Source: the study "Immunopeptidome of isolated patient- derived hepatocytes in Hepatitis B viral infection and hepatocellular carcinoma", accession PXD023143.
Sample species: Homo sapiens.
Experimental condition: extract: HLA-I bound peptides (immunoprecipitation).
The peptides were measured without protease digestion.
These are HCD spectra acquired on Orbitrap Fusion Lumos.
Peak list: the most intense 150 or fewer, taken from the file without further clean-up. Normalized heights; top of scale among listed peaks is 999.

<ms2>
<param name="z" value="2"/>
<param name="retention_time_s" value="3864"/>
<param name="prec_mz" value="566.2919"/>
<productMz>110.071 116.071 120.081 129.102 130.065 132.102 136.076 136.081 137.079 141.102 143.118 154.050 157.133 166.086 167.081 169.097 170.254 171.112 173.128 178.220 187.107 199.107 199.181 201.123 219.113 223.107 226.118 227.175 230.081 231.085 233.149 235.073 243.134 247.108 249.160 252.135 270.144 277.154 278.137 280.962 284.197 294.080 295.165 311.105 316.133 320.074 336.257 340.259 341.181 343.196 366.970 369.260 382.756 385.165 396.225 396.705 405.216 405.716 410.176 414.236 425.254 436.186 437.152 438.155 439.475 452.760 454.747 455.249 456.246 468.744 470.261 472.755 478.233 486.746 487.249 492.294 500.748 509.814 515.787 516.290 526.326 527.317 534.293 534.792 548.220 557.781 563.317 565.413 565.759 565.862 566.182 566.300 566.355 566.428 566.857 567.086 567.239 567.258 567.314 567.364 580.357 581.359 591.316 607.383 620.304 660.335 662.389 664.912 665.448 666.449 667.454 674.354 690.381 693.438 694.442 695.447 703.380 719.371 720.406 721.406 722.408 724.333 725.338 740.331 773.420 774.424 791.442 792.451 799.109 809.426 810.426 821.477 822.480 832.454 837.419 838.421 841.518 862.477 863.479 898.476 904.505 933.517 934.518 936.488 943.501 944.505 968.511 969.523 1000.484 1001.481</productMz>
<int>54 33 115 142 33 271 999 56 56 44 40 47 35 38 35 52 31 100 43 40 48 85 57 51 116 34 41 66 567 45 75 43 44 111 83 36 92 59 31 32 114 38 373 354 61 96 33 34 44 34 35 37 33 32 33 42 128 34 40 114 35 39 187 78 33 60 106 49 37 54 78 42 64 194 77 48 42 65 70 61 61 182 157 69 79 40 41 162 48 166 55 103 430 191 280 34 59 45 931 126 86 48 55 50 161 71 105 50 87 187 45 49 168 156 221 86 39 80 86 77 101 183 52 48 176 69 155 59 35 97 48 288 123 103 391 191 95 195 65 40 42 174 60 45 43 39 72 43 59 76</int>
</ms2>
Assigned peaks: 136.08 imm Y; 837.42 b7; 295.17 y2; 311.11 b2; 821.48 y7; 132.10 y1; 838.42 b7 iso1; 724.33 b6; 773.42 b7-CH4SO; 534.29 precursor-CH4SO 2+; 822.48 y7 iso1; 414.24 int VDKA; 247.11 b2-CH4SO; 722.41 y6; 809.43 a7; 968.51 y8; 660.34 b6-CH4SO; 534.79 precursor-CH4SO 2+ iso1; 774.42 b7-CH4SO iso1; 1000.48 b8; 277.15 y2-H2O; 137.08 imm Y iso1; 725.34 b6 iso1; 607.38 y5; 810.43 a7 iso1; 936.49 b8-CH4SO; 500.75 b8 2+; 410.18 b3; 557.78 precursor-NH3 2+; 343.20 int VDK
Candidates:
* YM[Oxidation]VDKALYL | 99%
Modified residues: oxidation on M2 | Formula: C53H82N10O15S | Calculated mass: 1130.5682 Da | Share of listed intensity explained: 31% | Bond coverage: 7 of 8 | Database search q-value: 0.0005 | Protein: Ecto-NOX disulfide-thiol exchanger 2 (ENOX2, Q16206) | Position in protein: 173-181 | Residues the ladder does not order: K5-A6
Likely interfering peptide: TPAAALDRFVA (2+, m/z 566.31): 199.11 b2; 270.14 b3; 341.18 b4; 492.29 y4; 720.41 y6; 791.44 y7; 862.48 y8; 933.52 y9; 943.50 b9